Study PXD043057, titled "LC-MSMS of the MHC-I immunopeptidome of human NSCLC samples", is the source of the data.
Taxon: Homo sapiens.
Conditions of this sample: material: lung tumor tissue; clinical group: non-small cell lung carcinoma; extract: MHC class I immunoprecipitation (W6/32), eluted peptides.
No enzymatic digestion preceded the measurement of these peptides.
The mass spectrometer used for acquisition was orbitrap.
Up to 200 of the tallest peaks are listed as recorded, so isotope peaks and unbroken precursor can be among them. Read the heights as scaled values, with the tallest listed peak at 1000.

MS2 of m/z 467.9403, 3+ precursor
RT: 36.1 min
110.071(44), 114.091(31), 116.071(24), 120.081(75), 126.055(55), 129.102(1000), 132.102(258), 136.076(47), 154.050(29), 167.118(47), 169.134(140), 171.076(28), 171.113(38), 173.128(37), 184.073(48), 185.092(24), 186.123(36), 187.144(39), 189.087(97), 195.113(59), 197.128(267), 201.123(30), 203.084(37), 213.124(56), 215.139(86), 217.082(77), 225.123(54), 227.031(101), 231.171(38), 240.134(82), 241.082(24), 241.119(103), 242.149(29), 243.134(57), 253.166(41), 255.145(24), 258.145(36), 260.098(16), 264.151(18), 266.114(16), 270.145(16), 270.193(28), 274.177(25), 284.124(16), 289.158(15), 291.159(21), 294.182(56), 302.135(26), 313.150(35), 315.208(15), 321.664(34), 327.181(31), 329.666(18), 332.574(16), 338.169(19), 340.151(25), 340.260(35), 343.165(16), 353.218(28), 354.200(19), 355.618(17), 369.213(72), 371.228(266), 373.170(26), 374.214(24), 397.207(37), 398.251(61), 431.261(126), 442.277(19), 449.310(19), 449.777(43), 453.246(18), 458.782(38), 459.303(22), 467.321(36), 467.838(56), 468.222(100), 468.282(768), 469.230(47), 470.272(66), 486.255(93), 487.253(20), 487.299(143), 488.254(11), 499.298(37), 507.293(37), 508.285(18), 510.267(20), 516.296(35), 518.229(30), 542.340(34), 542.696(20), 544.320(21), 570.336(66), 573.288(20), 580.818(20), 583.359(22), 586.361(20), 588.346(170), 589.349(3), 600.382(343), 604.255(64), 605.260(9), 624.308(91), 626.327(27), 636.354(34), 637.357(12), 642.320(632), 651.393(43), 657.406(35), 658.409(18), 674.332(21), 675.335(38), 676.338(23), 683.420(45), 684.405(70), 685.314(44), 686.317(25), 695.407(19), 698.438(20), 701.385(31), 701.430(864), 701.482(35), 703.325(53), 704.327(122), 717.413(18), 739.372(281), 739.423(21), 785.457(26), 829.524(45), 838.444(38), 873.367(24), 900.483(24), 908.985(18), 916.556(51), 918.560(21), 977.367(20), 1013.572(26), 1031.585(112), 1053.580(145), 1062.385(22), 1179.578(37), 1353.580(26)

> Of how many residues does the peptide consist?
12 residues in total.

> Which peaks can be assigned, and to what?
y1-H2O at 114.091, y1 at 132.102, b2-H2O at 240.134, b2-NH3 at 241.119, y2-H2O at 242.149, y2-NH3 at 243.134, b2 at 258.145, b3-H2O at 353.218, b3-NH3 at 354.200, b3 at 371.228, int TIRA at 442.277, y8-H2O 2+ at 449.777, y8 2+ at 458.782, y4-NH3 at 470.272, b4 at 486.255, y4 at 487.299, y9-H2O 2+ at 507.293, y9 2+ at 516.296, b5 at 573.288, y5-NH3 at 583.359, y5 at 600.382, y6-H2O at 683.420, y6-NH3 at 684.405, b6 at 701.385, y6 at 701.430, y7 at 829.524, y8 at 916.556, y9-H2O at 1013.572, y9 at 1031.585

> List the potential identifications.
KELDSKTIRAQL
Conf.: high
Runners-up: none

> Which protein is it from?
Double-strand-break repair protein rad21 homolog (RAD21, O60216), residues 330 to 341.

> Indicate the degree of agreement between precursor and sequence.
A theoretical m/z of 467.9402 puts the error at +0.2 ppm.

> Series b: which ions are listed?
b2, b3, b4, b5 and b6.